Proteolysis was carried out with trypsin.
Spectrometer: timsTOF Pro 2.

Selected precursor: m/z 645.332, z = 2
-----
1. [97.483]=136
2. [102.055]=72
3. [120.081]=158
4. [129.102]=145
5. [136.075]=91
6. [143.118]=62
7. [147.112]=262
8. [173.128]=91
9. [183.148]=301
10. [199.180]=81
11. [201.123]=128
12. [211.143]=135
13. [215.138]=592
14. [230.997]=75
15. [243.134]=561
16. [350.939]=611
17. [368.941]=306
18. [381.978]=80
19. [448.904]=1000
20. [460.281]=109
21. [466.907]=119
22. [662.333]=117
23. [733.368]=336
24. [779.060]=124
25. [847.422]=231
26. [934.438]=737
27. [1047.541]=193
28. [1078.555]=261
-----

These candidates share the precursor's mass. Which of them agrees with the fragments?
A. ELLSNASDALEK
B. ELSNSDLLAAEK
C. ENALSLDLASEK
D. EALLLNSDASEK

The answer is A. How many b and y ions does each candidate match? 8 for A, 3 for B, 2 for C and 1 for D.

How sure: high
What each peak is: y1 +K = 147.112, y4 +ALE = 460.281, y6 +SD = 662.333, y7 +A = 733.368, y8 +N = 847.422, y9 +S = 934.438, y10 +L = 1047.541, b2 +EL = 243.134, y1-H2O = 129.102, a1 = 102.055, a2 = 215.138, int. LS-CO = 173.128, int. LS = 201.123